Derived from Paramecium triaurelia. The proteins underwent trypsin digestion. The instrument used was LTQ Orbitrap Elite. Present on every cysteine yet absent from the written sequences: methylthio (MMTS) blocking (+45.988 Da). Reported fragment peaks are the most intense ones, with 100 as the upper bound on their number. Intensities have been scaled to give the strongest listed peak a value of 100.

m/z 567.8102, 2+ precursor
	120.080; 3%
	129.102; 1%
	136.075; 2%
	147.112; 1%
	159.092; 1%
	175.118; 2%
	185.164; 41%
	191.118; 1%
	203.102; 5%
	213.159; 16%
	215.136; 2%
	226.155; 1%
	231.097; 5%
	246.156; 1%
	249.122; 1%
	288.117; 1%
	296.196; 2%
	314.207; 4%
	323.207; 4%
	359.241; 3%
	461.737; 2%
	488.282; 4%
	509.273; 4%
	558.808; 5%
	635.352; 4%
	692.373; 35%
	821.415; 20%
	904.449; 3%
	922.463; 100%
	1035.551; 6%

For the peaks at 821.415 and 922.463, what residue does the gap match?
The observed gap, 101.048, agrees with the residue mass of threonine (T), 101.048.

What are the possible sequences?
{"VITEGFELAR": 0.99}

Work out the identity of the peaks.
{"120.080": "imm. F", "175.118": "y1", "185.164": "a2", "203.102": "internal TE-CO", "213.159": "b2", "231.097": "internal TE", "246.156": "y2", "288.117": "internal TEG", "296.196": "b3-H2O", "314.207": "b3", "359.241": "y3", "461.737": "y8(2+)", "488.282": "y4", "509.273": "y9-H2O(2+)", "558.808": "precursor-H2O(2+)", "635.352": "y5", "692.373": "y6", "821.415": "y7", "904.449": "y8-H2O", "922.463": "y8", "1035.551": "y9"}

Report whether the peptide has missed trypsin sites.
Missed sites: 0.